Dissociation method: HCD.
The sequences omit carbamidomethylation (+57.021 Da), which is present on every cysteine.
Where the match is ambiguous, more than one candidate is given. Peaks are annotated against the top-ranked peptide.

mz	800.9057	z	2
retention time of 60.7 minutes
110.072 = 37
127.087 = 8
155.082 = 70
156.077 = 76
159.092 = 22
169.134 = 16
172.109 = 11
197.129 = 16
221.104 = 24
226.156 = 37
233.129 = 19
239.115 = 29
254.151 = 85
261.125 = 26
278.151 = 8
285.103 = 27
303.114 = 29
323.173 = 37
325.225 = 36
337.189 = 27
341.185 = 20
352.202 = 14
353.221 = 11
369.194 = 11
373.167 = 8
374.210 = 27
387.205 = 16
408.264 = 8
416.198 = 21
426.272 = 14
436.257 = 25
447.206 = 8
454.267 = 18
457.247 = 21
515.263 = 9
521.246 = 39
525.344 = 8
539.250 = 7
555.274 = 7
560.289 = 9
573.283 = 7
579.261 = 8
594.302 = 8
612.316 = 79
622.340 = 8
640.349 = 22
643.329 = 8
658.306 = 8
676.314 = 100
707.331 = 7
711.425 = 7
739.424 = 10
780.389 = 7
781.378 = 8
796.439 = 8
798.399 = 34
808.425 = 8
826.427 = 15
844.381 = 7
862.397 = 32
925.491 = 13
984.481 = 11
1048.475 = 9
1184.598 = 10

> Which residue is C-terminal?
Histidine, written H.

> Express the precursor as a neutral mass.
Neutral mass = 2 × (m/z − 1.00728) = 1599.797 Da.

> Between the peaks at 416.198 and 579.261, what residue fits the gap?
Measured gap 163.063 versus residue mass 163.063: a match to tyrosine (Y).

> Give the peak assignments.
156.077,y1 +H
303.114,y2 +M[Oxidation]
416.198,y3 +L
579.261,y4 +Y
676.314,y5 +P
862.397,y6 +W
1048.475,y7 +W
197.129,b2 +VP
254.151,b3 +G
353.221,b4 +V
739.424,b7 +SLW
925.491,b8 +W
239.115,y2-CH4SO
285.103,y2-H2O
352.202,y3-CH4SO
515.263,y4-CH4SO
612.316,y5-CH4SO
798.399,y6-CH4SO
984.481,y7-CH4SO
1184.598,y9-CH4SO
169.134,a2
226.156,a3
325.225,a4
711.425,a7
341.185,internal PGVS
369.194,internal SLW-H2O
374.210,internal PYL
387.205,internal SLW
447.206,internal WPY
454.267,internal PGVSL
521.246,internal PYLM[Oxidation]
560.289,internal WPYL
573.283,internal SLWW
640.349,internal PGVSLW
110.072,immonium H
159.092,immonium W

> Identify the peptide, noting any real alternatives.
VPGVSLWWPYLM[Oxidation]H
Confidence: confident
Could also be: nothing close